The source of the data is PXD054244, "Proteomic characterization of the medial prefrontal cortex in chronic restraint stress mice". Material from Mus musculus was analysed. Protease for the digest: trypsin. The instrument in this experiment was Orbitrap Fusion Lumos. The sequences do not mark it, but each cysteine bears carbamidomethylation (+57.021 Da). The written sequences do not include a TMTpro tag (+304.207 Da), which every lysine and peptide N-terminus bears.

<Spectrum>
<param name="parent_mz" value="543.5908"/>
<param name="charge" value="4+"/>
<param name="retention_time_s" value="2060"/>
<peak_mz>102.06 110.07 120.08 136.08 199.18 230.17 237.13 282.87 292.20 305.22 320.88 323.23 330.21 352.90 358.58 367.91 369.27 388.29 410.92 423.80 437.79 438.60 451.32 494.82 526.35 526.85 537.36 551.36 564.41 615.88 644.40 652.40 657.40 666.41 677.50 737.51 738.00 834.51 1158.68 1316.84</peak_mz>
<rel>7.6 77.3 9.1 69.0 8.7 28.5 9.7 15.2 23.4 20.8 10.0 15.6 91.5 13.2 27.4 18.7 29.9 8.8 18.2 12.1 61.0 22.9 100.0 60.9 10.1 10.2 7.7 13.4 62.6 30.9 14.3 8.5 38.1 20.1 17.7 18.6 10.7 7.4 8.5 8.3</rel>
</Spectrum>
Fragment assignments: {"y1": 451.32, "y2": 564.41, "y3": 677.50, "b1 2+": 369.27, "b2 2+": 437.79, "b2 3+": 292.20, "b3 2+": 494.82, "b3 3+": 330.21, "b4 2+": 551.36, "b4 3+": 367.91, "b5 2+": 615.88, "b5 3+": 410.92, "b6 2+": 666.41, "b6-H2O 2+": 657.40, "immonium E": 102.06, "immonium H": 110.07, "immonium Y": 136.08, "intact tag": 305.22}
Leading candidate: KHNIETYLIK (99%)
Chemical formula: C82[13C]21H170N18[15N]6O25; Theoretical neutral mass: 2170.3296 Da; Cleavages seen: 9 of 9; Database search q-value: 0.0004; From protein: Adenylate cyclase type 8 (Adcy8, P97490); Location: 577-586; Stretches of unproven order: none